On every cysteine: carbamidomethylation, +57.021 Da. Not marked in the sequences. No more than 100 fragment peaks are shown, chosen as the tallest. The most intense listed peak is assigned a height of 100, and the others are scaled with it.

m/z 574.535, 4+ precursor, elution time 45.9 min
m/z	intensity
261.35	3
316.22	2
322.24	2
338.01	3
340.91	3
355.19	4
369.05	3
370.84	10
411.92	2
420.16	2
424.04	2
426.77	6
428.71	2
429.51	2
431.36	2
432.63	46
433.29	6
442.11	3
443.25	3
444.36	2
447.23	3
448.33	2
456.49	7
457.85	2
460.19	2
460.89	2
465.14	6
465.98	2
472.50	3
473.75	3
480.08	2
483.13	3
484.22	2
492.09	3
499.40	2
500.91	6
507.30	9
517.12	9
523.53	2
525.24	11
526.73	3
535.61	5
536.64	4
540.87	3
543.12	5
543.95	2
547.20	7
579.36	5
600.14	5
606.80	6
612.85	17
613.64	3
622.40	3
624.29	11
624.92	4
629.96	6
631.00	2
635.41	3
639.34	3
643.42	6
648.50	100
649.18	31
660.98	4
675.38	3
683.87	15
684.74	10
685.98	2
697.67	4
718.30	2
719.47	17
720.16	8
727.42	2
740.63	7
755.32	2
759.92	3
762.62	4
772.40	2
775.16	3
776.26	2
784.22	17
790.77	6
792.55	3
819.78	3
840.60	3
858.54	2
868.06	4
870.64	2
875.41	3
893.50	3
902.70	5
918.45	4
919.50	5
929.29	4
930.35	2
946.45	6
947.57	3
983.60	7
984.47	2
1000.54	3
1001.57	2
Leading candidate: EGEGSTPAEAAPGAGPKPEEKTGK
Estimated probability: 0.99
Modified residues: none | Chemical formula: C96H155N27O38 | Theoretical neutral mass: 2294.1026 Da | Cleavages seen: 8 of 23 | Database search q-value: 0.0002 | Neutral mass: 2294.111 Da
Ion assignments: y13++ = 648.50 | y13+++ = 432.63 | y15++ = 719.47 | y16++ = 784.22 | y19+++ = 612.85 | y14++ = 683.87 | y9++ = 507.30 | y16-H2O+++ = 517.12 | y4 = 433.29 | b10 = 929.29 | b11 = 1000.54 | b10 iso1 = 930.35 | b3 = 316.22 | b11 iso1 = 1001.57

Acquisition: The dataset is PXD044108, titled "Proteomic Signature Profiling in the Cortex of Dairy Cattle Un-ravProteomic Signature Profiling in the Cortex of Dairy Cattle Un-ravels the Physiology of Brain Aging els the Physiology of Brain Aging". Organism(s): Bos taurus. Sample details: material: brain cortex; health: healthy; treatment: aged (16-24 years). Proteolysis: trypsin. Data were collected with CID fragmentation on LTQ Orbitrap. Fragment masses are of low resolution, good to about 0.5 m/z.